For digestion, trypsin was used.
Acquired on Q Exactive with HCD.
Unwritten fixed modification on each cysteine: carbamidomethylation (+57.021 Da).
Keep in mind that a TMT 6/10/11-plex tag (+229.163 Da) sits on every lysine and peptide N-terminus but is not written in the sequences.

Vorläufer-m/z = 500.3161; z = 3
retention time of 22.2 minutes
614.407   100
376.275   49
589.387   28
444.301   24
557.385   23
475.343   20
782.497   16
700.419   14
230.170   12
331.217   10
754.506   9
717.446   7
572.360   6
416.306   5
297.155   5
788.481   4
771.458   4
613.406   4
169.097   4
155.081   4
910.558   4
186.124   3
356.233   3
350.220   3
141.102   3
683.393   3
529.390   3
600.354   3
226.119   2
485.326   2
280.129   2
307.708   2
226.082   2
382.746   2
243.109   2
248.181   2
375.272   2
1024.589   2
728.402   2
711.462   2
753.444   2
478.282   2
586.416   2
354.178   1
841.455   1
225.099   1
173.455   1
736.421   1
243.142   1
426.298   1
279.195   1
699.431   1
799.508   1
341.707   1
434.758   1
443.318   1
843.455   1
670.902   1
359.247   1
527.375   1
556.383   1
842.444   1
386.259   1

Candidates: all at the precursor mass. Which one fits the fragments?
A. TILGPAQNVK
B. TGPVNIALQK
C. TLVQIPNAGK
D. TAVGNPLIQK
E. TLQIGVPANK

A. Matched fragment ions of the b and y series: 13 for A, 2 for B, 3 for C, 2 for D and 4 for E.

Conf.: very strong, 99%
Interpreted peaks: y1 at 376.275, y2 at 475.343, y3 at 589.387, y4 at 717.446, y5 at 788.481, b1 at 331.217, b2 at 444.301, b3 at 557.385, b4 at 614.407, b5 at 711.462, b6 at 782.497, b7 at 910.558, b8 at 1024.589, y1-NH3 at 359.247, y3-NH3 at 572.360, y4-H2O at 699.431, y4-NH3 at 700.419, y5-NH3 at 771.458, y6-NH3^2 at 434.758, a2 at 416.306, a3 at 529.390, a4 at 586.416, a6 at 754.506, PA-CO internal at 141.102, GP internal at 155.081, PA internal at 169.097, GPA internal at 226.119, QN internal at 243.109, PAQ internal at 297.155, GPAQ internal at 354.178, cleaved tag at 230.170